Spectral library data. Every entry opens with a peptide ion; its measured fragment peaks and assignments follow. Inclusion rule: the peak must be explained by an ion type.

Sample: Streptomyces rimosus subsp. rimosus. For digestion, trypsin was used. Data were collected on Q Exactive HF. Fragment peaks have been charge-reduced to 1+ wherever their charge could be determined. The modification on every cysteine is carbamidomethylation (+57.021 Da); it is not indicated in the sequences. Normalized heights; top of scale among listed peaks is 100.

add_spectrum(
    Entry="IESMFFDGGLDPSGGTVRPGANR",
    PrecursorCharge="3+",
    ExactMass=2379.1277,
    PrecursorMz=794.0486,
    ms2={1168.622: (100, "y12"), 1510.776: (29, "y16"), 1772.872: (23, "y18"), 1625.803: (19, "y17"), 1919.943: (16, "y19"), 243.135: (8, "b2"), 2138.009: (8, "y21"), 330.166: (7, "b3"), 215.140: (6, "a2"), 312.156: (6, "b3-H2O"), 175.120: (4, "y1"), 2050.981: (4, "y20"), 1453.761: (4, "y15"), 514.276: (4, "y5"), 1283.655: (3, "y13"), 1151.591: (3, "y12-NH3"), 2267.060: (2, "y22"), 1754.860: (2, "y18-H2O"), 366.148: (2, "int. SMF"), 219.081: (2, "int. SM"), 1607.781: (2, "y17-H2O"), 217.083: (2, "int. ES"), 201.123: (2, "int. TV")}
)
Estimated probability: 0.99

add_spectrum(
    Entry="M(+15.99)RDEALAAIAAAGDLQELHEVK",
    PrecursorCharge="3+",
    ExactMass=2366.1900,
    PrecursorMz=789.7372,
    ms2={874.410: (100, "b8"), 803.373: (35, "b7"), 987.495: (30, "b9"), 1167.602: (26, "y10"), 1238.641: (21, "y11"), 1309.677: (21, "y12"), 1380.711: (17, "y13"), 1058.533: (13, "b10"), 732.332: (13, "b6"), 512.287: (11, "y4"), 995.554: (9, "y8"), 1110.582: (9, "y9"), 754.416: (7, "y6"), 810.411: (7, "b8-CH4SO"), 185.129: (6, "int. AL"), 882.471: (6, "y7"), 625.369: (5, "y5"), 619.249: (4, "b5"), 959.501: (4, "a9"), 375.226: (4, "y3"), 228.171: (4, "y2-H2O"), 846.415: (4, "a8")}
)
Estimated probability: 0.99

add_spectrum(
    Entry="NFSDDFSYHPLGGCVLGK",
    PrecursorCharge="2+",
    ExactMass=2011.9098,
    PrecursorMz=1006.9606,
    ms2={900.500: (100, "y9"), 234.124: (37, "a2"), 204.135: (30, "y2"), 317.219: (23, "y3"), 1037.562: (22, "y10"), 1113.427: (21, "b9"), 262.120: (21, "b2"), 1287.652: (19, "y12"), 690.362: (19, "y7"), 1751.818: (18, "y16"), 147.113: (11, "y1"), 1200.623: (10, "y11"), 1597.640: (9, "b14"), 1085.431: (9, "a9"), 584.290: (8, "int. PLGGCV"), 1809.807: (7, "b16"), 1664.794: (6, "y15"), 579.203: (6, "b5"), 1434.733: (6, "y13"), 803.453: (6, "y8"), 1095.422: (6, "b9-H2O"), 186.124: (6, "y2-H2O"), 633.341: (5, "y6"), 465.166: (5, "int. FSDD"), 1549.744: (5, "y14"), 1696.721: (4, "b15"), 416.287: (4, "y4"), 332.126: (4, "b3-NH3"), 349.152: (4, "b3"), 717.875: (4, "y13++"), 245.093: (4, "b2-NH3")}
)
Estimated probability: 0.99

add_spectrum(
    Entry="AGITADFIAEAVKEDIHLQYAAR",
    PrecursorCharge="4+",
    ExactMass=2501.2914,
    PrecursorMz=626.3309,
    ms2={857.453: (100, "y15++"), 1343.711: (73, "y11"), 1442.780: (50, "y12"), 1513.814: (45, "y13"), 608.316: (44, "y5"), 1826.978: (43, "y16"), 971.546: (43, "y8"), 1215.614: (42, "y10"), 288.119: (34, "int. TAD"), 1642.858: (34, "y14"), 2089.075: (32, "y18"), 721.400: (32, "y6"), 1086.569: (23, "y9"), 175.119: (17, "y1"), 1974.057: (16, "y17"), 480.258: (15, "y4"), 173.092: (15, "int. TA"), 263.103: (15, "int. DF"), 272.124: (14, "int. AEA"), 334.140: (14, "int. ADF"), 235.108: (13, "int. YA"), 1713.898: (13, "y15"), 343.199: (13, "b4"), 1624.845: (13, "y14-H2O"), 201.087: (12, "int. AE"), 435.188: (11, "int. TADF"), 242.150: (10, "b3"), 215.140: (10, "int. IT"), 272.160: (9, "int. GIT"), 197.129: (9, "int. IT-H2O"), 251.151: (9, "int. IH"), 325.188: (8, "b4-H2O"), 185.129: (7, "int. IA"), 376.187: (7, "int. DFI"), 2160.122: (6, "y19"), 2261.168: (6, "y20"), 270.108: (6, "int. TAD-H2O"), 447.225: (6, "int. ADFI"), 371.193: (5, "int. AEAV"), 187.144: (5, "int. IT-CO"), 1695.877: (5, "y15-H2O"), 385.209: (4, "int. IAEA")}
)
Estimated probability: 0.99